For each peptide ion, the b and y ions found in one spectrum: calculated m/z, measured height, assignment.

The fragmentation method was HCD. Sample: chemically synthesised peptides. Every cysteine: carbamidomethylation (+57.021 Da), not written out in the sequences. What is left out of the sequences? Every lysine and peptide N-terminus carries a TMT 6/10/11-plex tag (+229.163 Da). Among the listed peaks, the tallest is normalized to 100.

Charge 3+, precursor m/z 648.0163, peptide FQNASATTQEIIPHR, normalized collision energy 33
{175.119, 18.0} = y_1, {205.119, 3.0} = y_3²⁺, {312.178, 5.0} = y_2
{377.239, 4.0} = b_1, {409.231, 100.0} = y_3, {446.754, 2.0} = y_7²⁺
{497.277, 3.0} = y_8²⁺, {505.297, 15.0} = b_2, {522.315, 34.0} = y_4
{547.801, 2.0} = y_9²⁺, {619.340, 25.0} = b_3, {635.399, 37.0} = y_5
{690.377, 25.0} = b_4, {764.441, 39.0} = y_6, {777.409, 26.0} = b_5
{848.446, 35.0} = b_6, {892.500, 26.0} = y_7, {949.494, 15.0} = b_7
{993.548, 15.0} = y_8, {1050.542, 6.0} = b_8, {1094.595, 7.0} = y_9
{1165.632, 2.0} = y_10, {1178.600, 1.0} = b_9, {1252.664, 2.0} = y_11
{1307.643, 4.0} = b_10

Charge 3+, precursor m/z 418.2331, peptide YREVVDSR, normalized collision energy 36
{175.119, 20.0} = y_1, {262.151, 100.0} = y_2, {275.171, 7.0} = b_2²⁺
{339.692, 9.0} = b_3²⁺, {377.178, 7.0} = y_3, {389.226, 9.0} = b_4²⁺
{438.761, 6.0} = b_5²⁺, {476.246, 9.0} = y_4, {496.274, 66.0} = b_6²⁺
{539.790, 3.0} = b_7²⁺, {575.315, 6.0} = y_5, {704.357, 7.0} = y_6

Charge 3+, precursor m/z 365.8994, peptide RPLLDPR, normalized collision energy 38
{175.119, 49.0} = y_1, {193.639, 3.0} = b_1²⁺, {242.166, 2.0} = b_2²⁺
{272.172, 100.0} = y_2, {298.708, 10.0} = b_3²⁺, {355.250, 7.0} = b_4²⁺
{386.271, 2.0} = b_1, {412.763, 39.0} = b_5²⁺, {596.408, 3.0} = b_3
{709.492, 1.0} = b_4

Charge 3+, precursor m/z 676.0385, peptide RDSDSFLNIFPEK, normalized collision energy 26
{251.153, 2.0} = b_2²⁺, {301.689, 28.0} = y_3²⁺, {352.182, 9.0} = b_4²⁺
{375.223, 18.0} = y_4²⁺, {376.276, 6.0} = y_1, {469.232, 3.0} = b_6²⁺
{505.318, 5.0} = y_2, {525.775, 10.0} = b_7²⁺, {582.796, 53.0} = b_8²⁺
{602.371, 100.0} = y_3, {639.338, 88.0} = b_9²⁺, {703.357, 1.0} = b_4
{712.872, 96.0} = b_10²⁺, {749.440, 32.0} = y_4, {761.399, 1.0} = b_11²⁺
{825.920, 1.0} = b_12²⁺, {862.524, 4.0} = y_5, {937.458, 2.0} = b_6
{976.567, 3.0} = y_6, {1050.542, 2.0} = b_7, {1164.585, 5.0} = b_8
{1277.669, 5.0} = b_9, {1323.751, 1.0} = y_9, {1424.737, 4.0} = b_10

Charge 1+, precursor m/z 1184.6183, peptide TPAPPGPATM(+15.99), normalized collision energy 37
{267.101, 8.6} = y_2, {331.218, 68.6} = b_1, {428.271, 5.7} = b_2
{435.191, 11.4} = y_4, {492.212, 5.7} = y_5, {499.308, 100.0} = b_3
{589.265, 22.9} = y_6, {596.361, 11.4} = b_4, {686.318, 62.8} = y_7
{750.435, 14.3} = b_6, {918.525, 2.9} = b_8

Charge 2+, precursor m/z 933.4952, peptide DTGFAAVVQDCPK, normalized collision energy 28
{345.197, 27.0} = b_1, {376.276, 14.0} = y_1, {446.245, 15.0} = b_2
{473.328, 56.0} = y_2, {503.266, 10.0} = b_3, {633.359, 100.0} = y_3
{650.335, 24.0} = b_4, {721.372, 30.0} = b_5, {748.386, 20.0} = y_4
{792.409, 44.0} = b_6, {876.445, 32.0} = y_5, {891.477, 50.0} = b_7
{975.513, 39.0} = y_6, {990.546, 21.0} = b_8, {1074.582, 15.0} = y_7
{1118.604, 10.0} = b_9, {1145.619, 12.0} = y_8, {1216.656, 10.0} = y_9
{1233.631, 40.0} = b_10, {1393.662, 7.0} = b_11, {1420.746, 3.0} = y_11
{1521.793, 2.0} = y_12

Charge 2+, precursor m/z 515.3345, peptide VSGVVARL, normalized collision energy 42
{132.102, 4.3} = y_1, {288.203, 5.7} = y_2, {329.239, 25.7} = b_1
{359.240, 4.3} = y_3, {416.271, 7.1} = b_2, {449.787, 14.3} = b_7²⁺
{473.292, 44.3} = b_3, {557.377, 2.9} = y_5, {572.361, 100.0} = b_4
{614.398, 5.7} = y_6, {671.429, 47.1} = b_5, {701.430, 28.6} = y_7
{742.466, 18.6} = b_6